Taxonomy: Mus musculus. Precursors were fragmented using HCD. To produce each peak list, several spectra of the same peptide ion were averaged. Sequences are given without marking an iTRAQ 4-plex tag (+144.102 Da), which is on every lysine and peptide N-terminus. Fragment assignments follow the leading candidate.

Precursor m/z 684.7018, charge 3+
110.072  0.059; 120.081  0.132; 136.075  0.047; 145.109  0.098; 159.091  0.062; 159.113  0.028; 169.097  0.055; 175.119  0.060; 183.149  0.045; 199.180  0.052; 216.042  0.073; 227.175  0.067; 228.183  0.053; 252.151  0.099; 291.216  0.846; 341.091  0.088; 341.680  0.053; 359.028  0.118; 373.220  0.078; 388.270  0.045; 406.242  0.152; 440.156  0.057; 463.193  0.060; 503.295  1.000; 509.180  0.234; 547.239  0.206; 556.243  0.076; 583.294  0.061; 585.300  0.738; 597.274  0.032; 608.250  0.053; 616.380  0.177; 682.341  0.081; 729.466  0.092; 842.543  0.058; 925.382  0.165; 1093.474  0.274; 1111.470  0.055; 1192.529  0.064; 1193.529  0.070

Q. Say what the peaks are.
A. {"291.216": "y1", "406.242": "y2", "503.295": "y3", "252.151": "y3^2+", "616.380": "y4", "729.466": "y5", "842.543": "y6", "373.220": "b2", "585.300": "b4", "925.382": "b6", "1093.474": "b8-H2O", "1192.529": "b9-H2O", "199.180": "LL-CO internal", "227.175": "LL internal", "341.091": "PY[Phospho] internal", "440.156": "PY[Phospho]V internal", "136.075": "imm. Y", "216.042": "imm. Y(ph)", "145.109": "whole tag", "1193.529": "b9-H2O 13C"}

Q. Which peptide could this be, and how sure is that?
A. DLPDPY[Phospho]VSVLLLPDK
Match confidence: near certain